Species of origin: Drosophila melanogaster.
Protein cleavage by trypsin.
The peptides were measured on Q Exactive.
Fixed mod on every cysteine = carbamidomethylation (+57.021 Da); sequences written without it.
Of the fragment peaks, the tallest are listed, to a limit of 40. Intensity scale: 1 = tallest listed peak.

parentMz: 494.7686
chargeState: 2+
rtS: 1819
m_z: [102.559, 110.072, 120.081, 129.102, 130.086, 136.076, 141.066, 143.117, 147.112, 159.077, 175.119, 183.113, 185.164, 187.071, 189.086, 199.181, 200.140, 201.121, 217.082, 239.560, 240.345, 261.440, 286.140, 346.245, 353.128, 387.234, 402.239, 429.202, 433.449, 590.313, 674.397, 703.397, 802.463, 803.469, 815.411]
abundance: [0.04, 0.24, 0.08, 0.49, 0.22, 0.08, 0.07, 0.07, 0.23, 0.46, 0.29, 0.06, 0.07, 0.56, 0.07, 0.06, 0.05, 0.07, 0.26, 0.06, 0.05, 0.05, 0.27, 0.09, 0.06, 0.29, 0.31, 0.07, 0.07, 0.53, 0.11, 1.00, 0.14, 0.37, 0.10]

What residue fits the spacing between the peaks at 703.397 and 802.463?
That is a gap of 99.066, so it matches valine (V) (residue mass 99.068).

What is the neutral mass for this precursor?
(m/z − 1.00728) × 2 = 987.523 Da.

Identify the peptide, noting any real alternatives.
DAVLDEAKK (very high)

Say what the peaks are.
[(129.102, "y1-H2O"), (130.086, "y1-NH3"), (147.112, "y1"), (159.077, "a2"), (187.071, "b2"), (200.140, "AK internal"), (286.140, "b3"), (346.245, "y3"), (590.313, "y5"), (703.397, "y6"), (802.463, "y7")]